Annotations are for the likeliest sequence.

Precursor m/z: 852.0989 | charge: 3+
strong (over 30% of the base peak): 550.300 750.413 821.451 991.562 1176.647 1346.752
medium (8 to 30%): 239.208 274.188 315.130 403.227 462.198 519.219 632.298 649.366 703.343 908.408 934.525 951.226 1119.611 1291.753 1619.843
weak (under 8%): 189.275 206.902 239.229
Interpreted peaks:
274.19 y(2)
403.23 y(3)
550.30 y(4)
649.37 y(5)
750.41 y(6)
821.45 y(7)
934.53 y(8)
991.56 y(9)
1119.61 y(10)
1176.65 y(11)
1346.75 y(13)
1619.84 y(15)
315.13 b(3)
462.20 b(4)
519.22 b(5)
632.30 b(6)
703.34 b(7)
Likeliest peptide: DAQFGLATMC[Carbamidomethyl]IGLGQGIATVFERV 0.99
Calculated mass: 2553.2720 Da
Mass error: +1.1 ppm
Matched intensity: 90%
Backbone bonds with an ion: 17 of 23
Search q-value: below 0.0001
Observed mass: 2553.275 Da
Residues the ladder does not order: D1-Q3, T8-M9, C10-I11, G12-L13, R23-V24

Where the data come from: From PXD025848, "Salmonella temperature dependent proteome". The sample was prepared from Salmonella enterica subsp. enterica serovar Typhimurium str. 14028S. Sample conditions: strain: 14028s (NCTC 12023); genotype: wild type; material: whole cell lysate; treatment: growth temperature 20 °C; medium: LB medium. For digestion, trypsin was used. Data acquired on Q Exactive.